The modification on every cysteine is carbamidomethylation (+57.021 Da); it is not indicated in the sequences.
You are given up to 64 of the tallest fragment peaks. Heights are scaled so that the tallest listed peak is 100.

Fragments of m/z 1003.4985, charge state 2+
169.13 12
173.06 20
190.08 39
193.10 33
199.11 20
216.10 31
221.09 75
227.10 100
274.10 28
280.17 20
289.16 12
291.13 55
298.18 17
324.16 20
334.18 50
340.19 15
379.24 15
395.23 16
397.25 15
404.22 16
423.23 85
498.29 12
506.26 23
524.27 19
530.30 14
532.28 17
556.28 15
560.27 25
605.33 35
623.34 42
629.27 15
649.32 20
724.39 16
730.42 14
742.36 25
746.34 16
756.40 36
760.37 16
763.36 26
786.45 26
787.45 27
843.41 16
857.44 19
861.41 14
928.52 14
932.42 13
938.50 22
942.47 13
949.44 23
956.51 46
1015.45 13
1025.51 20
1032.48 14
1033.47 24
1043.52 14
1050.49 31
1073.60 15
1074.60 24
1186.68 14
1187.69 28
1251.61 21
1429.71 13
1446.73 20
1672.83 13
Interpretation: GYLPEPVTVTWNSGTLTNG, probability 99%
Modified residues: none | Mass error: +1.6 ppm | Explained intensity: 70% | Bond coverage: 12 of 18 | Neutral mass: 2004.982 Da | Termini: one end was not made by the enzyme | Residues whose order the peaks leave open: G1-Y2, P4-E5, P6-V7, S13-T15, N18-G19
Labelled peaks:
169.13 12 ?
173.06 20 y2-NH3
190.08 39 y2
193.10 33 a2
199.11 20 int PE-CO
216.10 31 int TN
221.09 75 b2
227.10 100 int PE
274.10 28 y3-NH3
280.17 20 int PVT-H2O
289.16 12 ?
291.13 55 y3
298.18 17 int PVT
324.16 20 int PEP
334.18 50 b3
340.19 15 int LPE
379.24 15 ?
395.23 16 ?
397.25 15 int PVTV
404.22 16 y4
423.23 85 int PEPV
498.29 12 int PVTVT
506.26 23 ?
524.27 19 int PEPVT
530.30 14 ?
532.28 17 a5
556.28 15 ?
560.27 25 b5
605.33 35 ?
623.34 42 int PEPVTV
629.27 15 ?
649.32 20 y7
724.39 16 ?
730.42 14 ?
742.36 25 ?
746.34 16 y8-NH3
756.40 36 b7
760.37 16 ?
763.36 26 y8
786.45 26 ?
787.45 27 ?
843.41 16 ?
857.44 19 b8
861.41 14 ?
928.52 14 a9
932.42 13 y9-NH3
938.50 22 b9-H2O
942.47 13 ?
949.44 23 y9
956.51 46 b9
1015.45 13 ?
1025.51 20 ?
1032.48 14 y10-H2O
1033.47 24 y10-NH3
1043.52 14 ?
1050.49 31 y10
1073.60 15 ?
1074.60 24 ?
1186.68 14 ?
1187.69 28 ?
1251.61 21 ?
1429.71 13 y14-NH3
1446.73 20 y14
1672.83 13 y16

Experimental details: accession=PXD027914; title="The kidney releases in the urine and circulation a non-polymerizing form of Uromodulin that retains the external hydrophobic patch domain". The origin of the sample is Homo sapiens. Conditions of this sample: method: Orbitrap Fusion Lumos, trypsin digest, EThcD. Protease: trypsin. Fragmentation technique: HCD.